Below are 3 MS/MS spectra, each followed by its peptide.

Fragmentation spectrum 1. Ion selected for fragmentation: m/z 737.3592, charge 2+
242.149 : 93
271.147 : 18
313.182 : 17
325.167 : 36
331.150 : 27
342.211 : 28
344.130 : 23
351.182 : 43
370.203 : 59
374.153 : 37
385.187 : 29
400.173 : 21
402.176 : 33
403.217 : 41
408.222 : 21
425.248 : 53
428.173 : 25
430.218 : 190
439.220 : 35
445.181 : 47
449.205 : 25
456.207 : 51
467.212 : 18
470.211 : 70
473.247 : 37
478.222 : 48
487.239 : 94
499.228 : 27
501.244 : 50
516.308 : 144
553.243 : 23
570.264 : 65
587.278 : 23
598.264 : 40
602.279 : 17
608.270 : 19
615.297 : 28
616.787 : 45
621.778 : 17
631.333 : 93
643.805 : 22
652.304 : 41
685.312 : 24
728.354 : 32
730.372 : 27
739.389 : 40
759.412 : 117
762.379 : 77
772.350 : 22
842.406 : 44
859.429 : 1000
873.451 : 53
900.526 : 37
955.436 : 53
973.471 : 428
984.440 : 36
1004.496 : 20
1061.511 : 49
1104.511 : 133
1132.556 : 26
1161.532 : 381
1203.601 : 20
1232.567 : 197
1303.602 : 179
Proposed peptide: AVAAGMNPMDLK[Succinyl]R
Probability correct: 0.90
Next best: none
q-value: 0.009
Annotated peaks: 859.43: y6, 973.47: y7, 1161.53: y9, 1232.57: y10, 430.22: y6++, 1303.60: y11, 516.31: y3, 1104.51: y8, 487.24: y7++, 631.33: y4, 242.15: b3, 762.38: y5, 370.20: b5, 501.24: b6, 616.79: y10++, 842.41: y6-NH3, 652.30: y11++, 598.26: b7-NH3, 473.25: a6, 728.35: p-H2O++, 342.21: a5, 608.27: y10-NH3++, 313.18: b4

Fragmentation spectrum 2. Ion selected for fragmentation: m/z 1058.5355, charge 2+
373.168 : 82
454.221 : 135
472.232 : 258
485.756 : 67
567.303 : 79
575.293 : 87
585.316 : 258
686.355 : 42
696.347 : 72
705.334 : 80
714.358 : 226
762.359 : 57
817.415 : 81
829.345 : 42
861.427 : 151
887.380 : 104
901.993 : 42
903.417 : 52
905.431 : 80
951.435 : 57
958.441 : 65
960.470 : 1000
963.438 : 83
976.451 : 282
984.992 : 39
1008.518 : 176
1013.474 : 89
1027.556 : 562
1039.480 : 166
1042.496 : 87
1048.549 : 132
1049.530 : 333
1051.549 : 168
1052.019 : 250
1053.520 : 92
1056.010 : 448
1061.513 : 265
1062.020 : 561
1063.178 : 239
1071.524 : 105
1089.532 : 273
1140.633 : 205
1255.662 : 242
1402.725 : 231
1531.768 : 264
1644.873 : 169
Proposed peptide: VGDTVIEFDLPLLEEK[Succinyl]AK
Probability correct: 0.90
Next best: none
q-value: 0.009
Annotated peaks: 1027.56: y8, 1049.53: p-H2O++, 976.45: b9, 1089.53: b10, 1531.77: y12, 472.23: b5, 585.32: b6, 1255.66: y10, 1402.73: y11, 714.36: b7, 1140.63: y9, 1644.87: y13, 861.43: b8, 454.22: b5-H2O, 1071.52: b10-H2O, 575.29: y4, 373.17: b4, 817.42: y6, 567.30: b6-H2O, 696.35: b7-H2O, 958.44: b9-H2O

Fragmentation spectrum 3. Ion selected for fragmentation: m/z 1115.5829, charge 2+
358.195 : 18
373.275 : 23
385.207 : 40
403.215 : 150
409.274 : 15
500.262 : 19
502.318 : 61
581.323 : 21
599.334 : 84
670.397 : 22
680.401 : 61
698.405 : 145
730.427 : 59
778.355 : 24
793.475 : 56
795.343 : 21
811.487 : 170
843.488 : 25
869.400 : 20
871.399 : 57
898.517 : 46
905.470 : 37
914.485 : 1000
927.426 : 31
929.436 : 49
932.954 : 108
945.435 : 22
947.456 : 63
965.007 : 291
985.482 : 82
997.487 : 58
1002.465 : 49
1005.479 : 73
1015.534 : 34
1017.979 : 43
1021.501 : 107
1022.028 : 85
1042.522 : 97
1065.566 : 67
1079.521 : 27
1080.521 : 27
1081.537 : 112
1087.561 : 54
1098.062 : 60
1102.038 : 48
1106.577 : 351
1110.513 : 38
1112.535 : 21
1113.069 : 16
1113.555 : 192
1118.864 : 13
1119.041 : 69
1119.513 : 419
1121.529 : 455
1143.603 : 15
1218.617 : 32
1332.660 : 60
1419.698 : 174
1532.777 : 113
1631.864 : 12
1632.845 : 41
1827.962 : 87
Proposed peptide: STLTPVVISNMDEIK[Succinyl]ELIK
Probability correct: 0.90
Next best: none
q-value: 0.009
Annotated peaks: 914.49: y15++, 1106.58: p-H2O++, 965.01: y16++, 1419.70: y11, 811.49: b8, 403.22: b4, 698.41: b7, 1532.78: y12, 1827.96: y15, 599.33: b6, 502.32: y4, 1332.66: y10, 730.43: y5, 793.48: b8-H2O, 898.52: b9, 385.21: b4-H2O, 905.47: y15-H2O++, 1218.62: y9, 373.28: y3, 581.32: b6-H2O, 500.26: b5, 409.27: internal PVVI, 1143.60: b11

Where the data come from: Digestion of the proteins employed trypsin.